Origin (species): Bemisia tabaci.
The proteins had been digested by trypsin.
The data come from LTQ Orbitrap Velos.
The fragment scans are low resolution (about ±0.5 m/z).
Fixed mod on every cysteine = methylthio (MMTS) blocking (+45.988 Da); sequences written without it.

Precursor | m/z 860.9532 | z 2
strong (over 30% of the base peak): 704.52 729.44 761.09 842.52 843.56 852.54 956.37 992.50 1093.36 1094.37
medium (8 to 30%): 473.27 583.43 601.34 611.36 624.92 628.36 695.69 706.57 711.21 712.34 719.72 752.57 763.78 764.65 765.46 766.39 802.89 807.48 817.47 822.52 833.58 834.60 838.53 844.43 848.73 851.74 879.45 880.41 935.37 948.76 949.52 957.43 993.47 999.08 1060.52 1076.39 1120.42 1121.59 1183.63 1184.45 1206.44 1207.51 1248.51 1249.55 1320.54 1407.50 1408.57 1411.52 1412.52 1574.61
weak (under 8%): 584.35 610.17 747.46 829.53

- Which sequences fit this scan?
  SLLSNIHNIQQYYK (prob. 99%)

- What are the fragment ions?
  1093.36 = y8, 761.09 = y12^2+, 956.37 = y7, 1094.37 = y8 iso1, 704.52 = y11^2+, 992.50 = b9, 842.52 = y6, 729.44 = y5, 1120.42 = b10, 851.74 = p-H2O^2+, 765.46 = b7, 957.43 = y7 iso1, 1248.51 = b11, 1411.52 = b12, 706.57 = b12^2+, 993.47 = b9 iso1, 473.27 = y3, 601.34 = y4, 1206.44 = y9, 1407.50 = y11, 879.45 = b8, 712.34 = y5-NH3, 1076.39 = y8-NH3, 611.36 = b6-NH3, 1574.61 = b13, 628.36 = b6, 1408.57 = y11 iso1, 817.47 = y13^2+, 1320.54 = y10, 1121.59 = b10 iso1, 1412.52 = b12 iso1, 766.39 = b7 iso1, 1207.51 = y9 iso1, 880.41 = b8 iso1, 1249.55 = b11 iso1, 711.21 = y5-H2O, 747.46 = b7-H2O, 610.17 = b6-H2O

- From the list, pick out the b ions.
  b6, b7, b8, b9, b10, b11, b12 and b13.

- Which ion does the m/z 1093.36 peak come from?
  Peak m/z 1093.36 -> y8: the last 8 residues (HNIQQYYK), charge 1+.